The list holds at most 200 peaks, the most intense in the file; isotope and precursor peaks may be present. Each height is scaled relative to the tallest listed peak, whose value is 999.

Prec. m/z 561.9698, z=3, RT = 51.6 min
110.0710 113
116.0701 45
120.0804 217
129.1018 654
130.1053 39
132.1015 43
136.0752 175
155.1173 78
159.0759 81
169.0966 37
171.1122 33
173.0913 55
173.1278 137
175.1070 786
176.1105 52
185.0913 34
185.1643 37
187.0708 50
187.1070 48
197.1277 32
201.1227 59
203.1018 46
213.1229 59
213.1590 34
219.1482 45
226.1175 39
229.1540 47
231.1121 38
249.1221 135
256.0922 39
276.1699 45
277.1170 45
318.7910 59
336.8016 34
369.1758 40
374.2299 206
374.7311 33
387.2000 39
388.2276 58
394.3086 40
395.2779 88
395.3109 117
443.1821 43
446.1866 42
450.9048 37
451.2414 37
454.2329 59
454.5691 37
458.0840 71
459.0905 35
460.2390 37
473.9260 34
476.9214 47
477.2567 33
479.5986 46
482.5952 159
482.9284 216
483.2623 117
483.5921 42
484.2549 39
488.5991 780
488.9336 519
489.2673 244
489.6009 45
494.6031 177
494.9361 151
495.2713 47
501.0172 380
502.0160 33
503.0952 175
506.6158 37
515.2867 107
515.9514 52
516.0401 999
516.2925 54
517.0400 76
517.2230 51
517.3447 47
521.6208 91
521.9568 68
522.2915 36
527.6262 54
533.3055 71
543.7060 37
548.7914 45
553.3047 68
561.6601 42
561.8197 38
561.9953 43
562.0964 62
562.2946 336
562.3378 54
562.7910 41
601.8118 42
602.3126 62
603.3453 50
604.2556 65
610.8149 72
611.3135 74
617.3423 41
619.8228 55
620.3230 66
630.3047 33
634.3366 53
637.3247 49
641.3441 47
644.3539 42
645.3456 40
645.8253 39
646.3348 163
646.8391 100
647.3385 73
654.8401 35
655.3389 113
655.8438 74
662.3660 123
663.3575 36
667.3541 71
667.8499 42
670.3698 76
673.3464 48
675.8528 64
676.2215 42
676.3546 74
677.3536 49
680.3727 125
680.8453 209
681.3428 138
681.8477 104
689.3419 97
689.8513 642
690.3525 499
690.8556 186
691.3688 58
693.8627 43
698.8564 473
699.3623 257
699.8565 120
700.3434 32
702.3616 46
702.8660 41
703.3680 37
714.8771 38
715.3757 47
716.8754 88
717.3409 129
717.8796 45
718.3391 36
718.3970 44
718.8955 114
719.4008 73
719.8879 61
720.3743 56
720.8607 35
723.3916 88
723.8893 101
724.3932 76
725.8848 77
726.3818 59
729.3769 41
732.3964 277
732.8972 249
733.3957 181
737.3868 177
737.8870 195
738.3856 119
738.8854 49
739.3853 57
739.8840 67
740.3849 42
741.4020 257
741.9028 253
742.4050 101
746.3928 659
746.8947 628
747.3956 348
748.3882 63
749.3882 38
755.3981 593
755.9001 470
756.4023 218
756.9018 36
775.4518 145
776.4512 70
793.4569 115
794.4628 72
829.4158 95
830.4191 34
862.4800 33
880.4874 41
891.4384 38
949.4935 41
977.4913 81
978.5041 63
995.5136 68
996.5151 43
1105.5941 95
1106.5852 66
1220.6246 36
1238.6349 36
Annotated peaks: 175.1070 y2, 746.3928 b13-H2O++, 689.8513 b12-H2O++, 746.8947 b13-H2O++ isotope, 755.3981 b13++, 690.3525 b12-H2O++ isotope, 698.8564 b12++, 755.9001 b13++ isotope, 747.3956 b13-H2O++ 2nd isotope, 699.3623 b12++ isotope, 756.4023 b13++ 2nd isotope, 120.0804 imm F, 690.8556 b12-H2O++ 2nd isotope, 646.3348 b11-H2O++, 775.4518 b6-H2O, 249.1221 a2, 680.3727 b5, 662.3660 b5-H2O, 793.4569 b6, 655.3389 b11++, 646.8391 b11-H2O++ isotope, 1105.5941 b9-H2O, 611.3135 b10-NH3++, 655.8438 b11++ isotope, 647.3385 b11-H2O++ 2nd isotope, 794.4628 b6 isotope, 610.8149 b10-H2O++, 533.3055 b4, 776.4512 b6-H2O isotope, 553.3047 b9-H2O++, 995.5136 b8, 620.3230 b10++ isotope, 388.2276 b6-H2O++, 619.8228 b10++, 176.1105 y2 isotope, 517.3447 internal-KKFI, 277.1170 b2, 996.5151 b8 isotope, 446.1866 internal-SDKD, 880.4874 b7, 387.2000 b3-H2O, 891.4384 y9, 756.9018 b13++ 3rd isotope, 1220.6246 b10-H2O, 1238.6349 b10, 862.4800 b7-H2O
Best hit: EFKKFISDKDASIVG - 0.99
Modified residues: none | Theoretical neutral mass: 1682.8879 Da | Backbone bonds with an ion: 10 of 14 | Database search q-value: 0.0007 | From protein: Protein disulfide-isomerase A3 (PDIA3, P30101) | Location: 144-158

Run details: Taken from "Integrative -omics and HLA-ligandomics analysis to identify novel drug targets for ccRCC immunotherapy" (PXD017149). The specimen is from Homo sapiens. Sample details: material: tumor tissue; clinical group: clear cell renal cell carcinoma; extract: HLA class II peptides (Tü39 and L243 immunoprecipitation). No protease digestion was performed before the peptides were measured. Fragment spectra were generated by HCD and measured on LTQ Orbitrap.